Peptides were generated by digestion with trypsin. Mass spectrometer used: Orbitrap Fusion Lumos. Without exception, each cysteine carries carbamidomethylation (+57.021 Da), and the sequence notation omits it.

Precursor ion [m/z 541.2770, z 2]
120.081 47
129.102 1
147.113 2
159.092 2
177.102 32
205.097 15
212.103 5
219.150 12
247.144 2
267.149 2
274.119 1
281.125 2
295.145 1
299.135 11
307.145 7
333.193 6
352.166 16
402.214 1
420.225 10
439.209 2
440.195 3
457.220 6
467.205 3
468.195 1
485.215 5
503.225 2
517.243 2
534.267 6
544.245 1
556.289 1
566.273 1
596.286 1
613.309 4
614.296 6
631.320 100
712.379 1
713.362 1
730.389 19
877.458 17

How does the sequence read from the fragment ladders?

A neutral mass of 1080.539 Da follows from the precursor at m/z 541.2770 with charge 2+.

y-ion ladder, read starting at the C-terminus, from H2O plus a proton (19.018):
y1 147.113: +128.095 = K
y2 333.193: +186.080 = W
y3 420.225: +87.032 = S
y4 534.267: +114.042 = N
y5 631.320: +97.053 = P
y6 730.389: +99.069 = V
y7 877.458: +147.069 = F
MH+ exceeds the last y ion by 204.09, corresponding to possibly F + G

b series, read from the N-terminus, beginning at a proton (1.007):
b2 205.097: +204.090 = possibly F + G
b3 352.166: +147.069 = F

From these steps alone: [gap 204.090]FVPNSWK.

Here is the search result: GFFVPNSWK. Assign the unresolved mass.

204.090 = GF (calculated 204.090)
Whole peptide: calculated 1080.539 Da, measured 1080.539.

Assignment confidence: 99%
Annotated peaks:
y5 631.320
immonium F 120.081
a2 177.102
y6 730.389
y7 877.458
b3 352.166
b2 205.097
internal-FV-CO 219.150
internal-PNS 299.135
y3 420.225
y2 333.193
y5-NH3 614.296
y4 534.267
internal-PNSW 485.215
internal-PN 212.103
y5-H2O 613.309
y4-NH3 517.243
y1 147.113
internal-FV 247.144
internal-PNS-H2O 281.125
immonium W 159.092
internal-FF-CO 267.149
y1-H2O 129.102
y6-H2O 712.379
internal-SW 274.119
y6-NH3 713.362
internal-FF 295.145
y3-H2O 402.214